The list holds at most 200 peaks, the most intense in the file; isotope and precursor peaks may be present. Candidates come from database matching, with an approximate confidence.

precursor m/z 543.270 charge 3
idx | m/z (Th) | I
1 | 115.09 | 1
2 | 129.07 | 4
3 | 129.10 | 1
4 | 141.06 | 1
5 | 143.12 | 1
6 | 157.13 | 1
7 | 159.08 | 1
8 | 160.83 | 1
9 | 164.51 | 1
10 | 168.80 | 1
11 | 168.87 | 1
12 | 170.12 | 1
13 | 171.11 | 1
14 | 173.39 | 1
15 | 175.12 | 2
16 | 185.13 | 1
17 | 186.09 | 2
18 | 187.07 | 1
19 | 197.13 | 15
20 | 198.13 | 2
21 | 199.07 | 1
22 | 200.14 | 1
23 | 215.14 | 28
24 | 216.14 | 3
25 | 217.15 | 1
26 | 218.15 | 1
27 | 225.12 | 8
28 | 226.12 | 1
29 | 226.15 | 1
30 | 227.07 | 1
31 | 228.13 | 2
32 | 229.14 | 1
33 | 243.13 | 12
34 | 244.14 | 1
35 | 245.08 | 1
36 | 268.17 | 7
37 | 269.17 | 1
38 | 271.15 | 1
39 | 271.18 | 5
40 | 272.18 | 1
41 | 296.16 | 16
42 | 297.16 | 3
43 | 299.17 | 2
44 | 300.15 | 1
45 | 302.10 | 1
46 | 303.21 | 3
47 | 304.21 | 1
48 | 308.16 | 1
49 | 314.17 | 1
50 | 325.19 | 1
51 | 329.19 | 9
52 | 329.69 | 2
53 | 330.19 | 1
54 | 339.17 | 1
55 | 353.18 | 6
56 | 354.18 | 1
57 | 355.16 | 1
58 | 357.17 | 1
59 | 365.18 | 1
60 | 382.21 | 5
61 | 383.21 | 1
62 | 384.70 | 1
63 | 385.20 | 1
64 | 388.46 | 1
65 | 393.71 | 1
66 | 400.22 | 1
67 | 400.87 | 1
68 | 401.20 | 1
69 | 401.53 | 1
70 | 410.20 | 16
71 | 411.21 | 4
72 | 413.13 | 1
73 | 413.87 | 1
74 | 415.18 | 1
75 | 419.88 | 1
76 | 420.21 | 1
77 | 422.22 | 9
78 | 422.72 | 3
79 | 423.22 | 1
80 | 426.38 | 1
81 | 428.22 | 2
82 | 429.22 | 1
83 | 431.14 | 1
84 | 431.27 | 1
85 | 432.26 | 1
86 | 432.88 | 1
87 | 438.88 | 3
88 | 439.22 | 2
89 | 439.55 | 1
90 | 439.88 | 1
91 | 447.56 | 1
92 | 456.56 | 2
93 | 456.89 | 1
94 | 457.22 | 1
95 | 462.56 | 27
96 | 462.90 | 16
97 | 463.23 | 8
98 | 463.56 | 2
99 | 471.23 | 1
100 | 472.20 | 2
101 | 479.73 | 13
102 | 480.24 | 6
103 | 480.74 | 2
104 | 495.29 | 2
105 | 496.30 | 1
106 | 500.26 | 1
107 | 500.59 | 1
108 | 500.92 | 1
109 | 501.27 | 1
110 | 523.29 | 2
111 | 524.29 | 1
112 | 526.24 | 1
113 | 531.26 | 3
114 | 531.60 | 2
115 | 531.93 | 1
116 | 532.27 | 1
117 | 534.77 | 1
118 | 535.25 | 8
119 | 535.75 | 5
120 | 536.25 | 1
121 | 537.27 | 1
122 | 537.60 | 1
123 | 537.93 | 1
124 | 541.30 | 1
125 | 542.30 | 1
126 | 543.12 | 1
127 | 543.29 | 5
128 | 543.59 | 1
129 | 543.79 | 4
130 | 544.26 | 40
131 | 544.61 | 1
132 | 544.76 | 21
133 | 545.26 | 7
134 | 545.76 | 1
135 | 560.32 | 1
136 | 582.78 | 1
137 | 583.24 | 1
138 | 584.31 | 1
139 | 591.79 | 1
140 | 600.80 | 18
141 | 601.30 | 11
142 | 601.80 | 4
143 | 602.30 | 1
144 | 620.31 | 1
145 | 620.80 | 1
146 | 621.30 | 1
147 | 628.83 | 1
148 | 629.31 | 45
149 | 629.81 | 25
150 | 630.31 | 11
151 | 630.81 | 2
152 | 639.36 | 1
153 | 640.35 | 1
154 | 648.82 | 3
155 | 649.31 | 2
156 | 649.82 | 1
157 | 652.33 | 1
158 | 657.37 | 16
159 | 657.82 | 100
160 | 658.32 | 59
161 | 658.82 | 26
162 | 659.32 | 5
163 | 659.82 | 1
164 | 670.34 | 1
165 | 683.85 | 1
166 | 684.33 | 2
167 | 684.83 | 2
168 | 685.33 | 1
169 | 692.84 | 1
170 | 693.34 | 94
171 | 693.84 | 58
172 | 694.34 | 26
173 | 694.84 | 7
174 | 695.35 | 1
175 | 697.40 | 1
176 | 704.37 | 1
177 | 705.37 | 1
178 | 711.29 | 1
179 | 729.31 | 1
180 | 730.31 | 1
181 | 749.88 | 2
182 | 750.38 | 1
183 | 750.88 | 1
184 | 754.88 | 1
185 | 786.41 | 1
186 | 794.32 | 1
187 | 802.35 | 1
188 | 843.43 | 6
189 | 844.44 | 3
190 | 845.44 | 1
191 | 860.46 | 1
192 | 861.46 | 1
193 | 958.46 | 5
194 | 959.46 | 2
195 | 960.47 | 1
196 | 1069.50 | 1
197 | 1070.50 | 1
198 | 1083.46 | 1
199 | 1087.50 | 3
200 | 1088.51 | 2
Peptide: ELAGGLEDGEPQ(+0.98)QKR
Posterior probability: 50%
Lower-ranked matches: ELAGGLEDGEPQQ(+0.98)KR 50%
The doubt is over which residue is modified.
From protein: Zinc phosphodiesterase ELAC protein 2 (ELAC2, Q9BQ52)
Measured neutral mass: 1626.788 Da
Labelled peaks, assuming the first:
y12(2+) 657.82
y13(2+) 693.34
y12(2+) M+1 658.32
y13(2+) M+1 693.84
y11(2+) 629.31
a2 215.14
y13(3+) 462.56
y12(2+) M+2 658.82
y13(2+) M+2 694.34
y11(2+) M+1 629.81
y10(2+) 600.80
b3-18 296.16
y5 657.37
b5-18 410.20
y13(3+) M+1 462.90
y8(2+) 479.73
b2 243.13
y11(2+) M+2 630.31
y10(2+) M+1 601.30
y7(2+) 422.22
y5(2+) 329.19
b2-18 225.12
y9-18(2+) 535.25
y13(3+) M+2 463.23
y13(2+) M+3 694.84
b4-18 353.18
y8(2+) M+1 480.24
y7 843.43
y12(2+) M+3 659.32
y9-18(2+) M+1 535.75
y8 958.46
y10(2+) M+2 601.80
int. AG 129.07
b5-18 M+1 411.21
y7 M+1 844.44
a2 M+1 216.14
y12(3+) 438.88
y7(2+) M+1 422.72
y12-18(2+) 648.82
y2 303.21
y9 1087.50
b3-18 M+1 297.16
y8 M+1 959.46
int. LAGG 299.17
y12-18(2+) M+1 649.31
y5(2+) M+1 329.69
b6-18 523.29
int. AGG 186.09
y14(2+) 749.88
y8(2+) M+2 480.74
y11(2+) M+3 630.81
y13(3+) M+3 463.56
y13-18(2+) 684.33
y1 175.12
b5 428.22
y13-18(2+) M+1 684.83
y12(3+) M+1 439.22
int. GGL 228.13
y9 M+1 1088.51
b3 314.17
b2 M+1 244.14
y14(3+) 500.26
y6 786.41
y11-18(2+) 620.31
y11-17(2+) 620.80
int. GL-28 143.12
y12-18(2+) M+2 649.82
precursor-18(3+) 537.27
int. GGLE 357.17
y7(2+) M+2 423.22
y14(3+) M+1 500.59
y14(2+) M+1 750.38
b6-18 M+1 524.29
precursor-18(3+) M+1 537.60
y14(3+) M+2 500.92
y12(3+) M+2 439.55
y9-18(2+) M+2 536.25
y7 M+2 845.44
int. GE 187.07
y10(2+) M+3 602.30
y8 M+2 960.47
b4-18 M+1 354.18
int. GL 171.11
precursor-18(3+) M+2 537.93
y13-18(2+) M+2 685.33
y4 560.32
y3 431.27
int. EDGE 431.14
int. GLED 415.18
y6-18(2+) 384.70
int. EDG 302.10
y9-18 1069.50
int. PQ(+0.98)Q 355.16
y9-18 M+1 1070.50
y14(2+) M+2 750.88
int. LA-28 157.13
y10-18(2+) 591.79
y5-17 640.35
b6 541.30
b7-18 652.33
b7 670.34
y11-17(2+) M+1 621.30
b5 M+1 429.22
y6-18(2+) M+1 385.20
int. ED-18 227.07
y12(3+) M+3 439.88
int. LA 185.13
y5(2+) M+2 330.19
y6(2+) 393.71
a2 M+2 217.15
int. GGL M+1 229.14
int. ED 245.08
int. GE-28 159.08

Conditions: The sample material stems from Homo sapiens. The peptides result from digestion with trypsin. Peptide fragmentation: HCD.